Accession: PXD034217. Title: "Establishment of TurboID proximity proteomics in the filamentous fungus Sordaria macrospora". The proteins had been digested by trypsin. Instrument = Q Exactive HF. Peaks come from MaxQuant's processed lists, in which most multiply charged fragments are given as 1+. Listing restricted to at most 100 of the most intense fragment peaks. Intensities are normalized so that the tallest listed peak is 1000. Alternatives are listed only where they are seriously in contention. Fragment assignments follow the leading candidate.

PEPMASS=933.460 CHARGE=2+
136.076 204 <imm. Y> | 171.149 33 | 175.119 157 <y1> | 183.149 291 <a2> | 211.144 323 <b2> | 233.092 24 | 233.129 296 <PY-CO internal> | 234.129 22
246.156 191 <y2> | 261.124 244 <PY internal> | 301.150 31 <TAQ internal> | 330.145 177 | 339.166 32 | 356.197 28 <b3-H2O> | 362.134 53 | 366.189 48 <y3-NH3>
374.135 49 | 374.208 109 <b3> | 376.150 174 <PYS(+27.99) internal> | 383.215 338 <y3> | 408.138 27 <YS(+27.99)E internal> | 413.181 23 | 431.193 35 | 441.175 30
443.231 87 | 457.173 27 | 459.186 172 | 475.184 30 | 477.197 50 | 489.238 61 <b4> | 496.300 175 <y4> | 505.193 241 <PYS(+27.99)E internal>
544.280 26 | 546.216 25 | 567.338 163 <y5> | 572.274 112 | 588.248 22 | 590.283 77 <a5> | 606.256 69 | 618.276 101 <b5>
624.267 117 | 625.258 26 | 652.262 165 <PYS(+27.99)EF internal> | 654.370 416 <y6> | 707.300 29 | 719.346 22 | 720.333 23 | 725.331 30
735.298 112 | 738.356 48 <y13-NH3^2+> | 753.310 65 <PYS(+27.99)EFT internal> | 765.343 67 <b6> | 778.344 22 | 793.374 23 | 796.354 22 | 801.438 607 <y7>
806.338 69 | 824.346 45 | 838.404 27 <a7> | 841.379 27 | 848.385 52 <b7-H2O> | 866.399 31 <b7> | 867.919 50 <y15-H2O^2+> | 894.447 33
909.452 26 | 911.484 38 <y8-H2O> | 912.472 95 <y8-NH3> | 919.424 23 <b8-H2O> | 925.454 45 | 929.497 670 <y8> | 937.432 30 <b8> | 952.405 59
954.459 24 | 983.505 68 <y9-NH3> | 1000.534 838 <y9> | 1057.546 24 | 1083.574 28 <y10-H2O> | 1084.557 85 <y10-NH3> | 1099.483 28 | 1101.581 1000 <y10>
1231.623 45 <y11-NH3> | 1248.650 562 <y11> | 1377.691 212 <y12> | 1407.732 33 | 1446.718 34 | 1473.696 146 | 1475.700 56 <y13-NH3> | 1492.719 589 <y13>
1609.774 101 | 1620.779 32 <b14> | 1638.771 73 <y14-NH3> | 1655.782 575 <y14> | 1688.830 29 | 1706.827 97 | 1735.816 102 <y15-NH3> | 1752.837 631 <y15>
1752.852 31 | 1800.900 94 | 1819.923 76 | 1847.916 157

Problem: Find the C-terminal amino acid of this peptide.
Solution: The residue is arginine (R).

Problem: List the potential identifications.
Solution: LPYS(+27.99)EFTAQFSALHAR
Confidence: strong, 90%
Next best: none close

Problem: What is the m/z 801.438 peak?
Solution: The peak at m/z 801.438 is y7: the last 7 residues (FSALHAR), charge 1+.

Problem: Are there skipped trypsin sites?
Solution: Zero.

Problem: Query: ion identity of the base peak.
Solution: m/z 1101.581 represents y10, namely the last 10 residues (TAQFSALHAR), charge 1+.